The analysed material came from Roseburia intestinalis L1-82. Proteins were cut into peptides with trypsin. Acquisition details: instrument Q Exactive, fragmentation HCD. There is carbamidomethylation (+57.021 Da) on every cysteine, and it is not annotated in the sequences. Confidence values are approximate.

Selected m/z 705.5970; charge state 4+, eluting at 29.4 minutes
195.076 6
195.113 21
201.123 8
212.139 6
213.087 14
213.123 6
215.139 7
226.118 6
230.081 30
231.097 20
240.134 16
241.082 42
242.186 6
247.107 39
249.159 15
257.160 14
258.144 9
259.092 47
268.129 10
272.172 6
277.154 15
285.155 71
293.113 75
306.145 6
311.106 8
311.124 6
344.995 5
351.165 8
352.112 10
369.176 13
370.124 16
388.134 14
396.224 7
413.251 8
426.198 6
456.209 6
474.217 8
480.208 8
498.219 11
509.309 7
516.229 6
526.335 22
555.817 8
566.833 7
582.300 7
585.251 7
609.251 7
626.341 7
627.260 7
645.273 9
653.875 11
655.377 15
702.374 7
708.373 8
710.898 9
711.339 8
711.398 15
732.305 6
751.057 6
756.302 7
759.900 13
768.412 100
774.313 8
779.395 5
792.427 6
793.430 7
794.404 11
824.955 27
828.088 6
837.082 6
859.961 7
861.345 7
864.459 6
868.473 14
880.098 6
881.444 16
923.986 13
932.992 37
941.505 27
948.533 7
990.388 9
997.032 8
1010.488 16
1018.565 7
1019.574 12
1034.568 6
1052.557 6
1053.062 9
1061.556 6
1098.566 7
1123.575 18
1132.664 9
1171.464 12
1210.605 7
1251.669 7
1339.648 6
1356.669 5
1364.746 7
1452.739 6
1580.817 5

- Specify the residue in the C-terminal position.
  Tyrosine, symbol Y.

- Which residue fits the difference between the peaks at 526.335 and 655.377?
  Difference 129.042, in line with glutamate (E) (residue mass 129.043).

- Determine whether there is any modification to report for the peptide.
  No, there is none to report.

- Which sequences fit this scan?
  1) NGIKIEGLERPVNDISEKEEEEEY (99%)

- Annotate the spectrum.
  internal IS 201.12; internal EE-CO 231.10; internal EK-H2O 240.13; internal EE-H2O 241.08; internal IK 242.19; a3 257.16; internal EK 258.14; internal EE 259.09; b3-NH3 268.13; b3 285.16; y2-H2O 293.11; y2 311.12; internal EEE-H2O 370.12; internal EEE 388.13; b4-NH3 396.22; b4 413.25; internal PVND 426.20; internal SEKE 474.22; b5-NH3 509.31; internal EKEE 516.23; b5 526.34; b10^2 555.82; b12^2 653.88; b6 655.38; b13^2 710.90; b13^2 M+1 711.40; b20^3 751.06; b14-NH3^2 759.90; b14^2 768.41; b15^2 824.96; b22^3 837.08; b16-NH3^2 859.96; b16^2 868.47; b23^3 880.10; b17-H2O^2 923.99; b17^2 932.99; b18^2 997.03; b19-H2O^2 1052.56; b19-H2O^2 M+1 1053.06; b19^2 1061.56; y9 1171.46

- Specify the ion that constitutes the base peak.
  m/z 768.412: b14^2, the first 14 residues (NGIKIEGLERPVND), charge 2+.

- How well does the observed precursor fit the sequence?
  The m/z should be 705.5950 in theory, so the error is +2.8 ppm.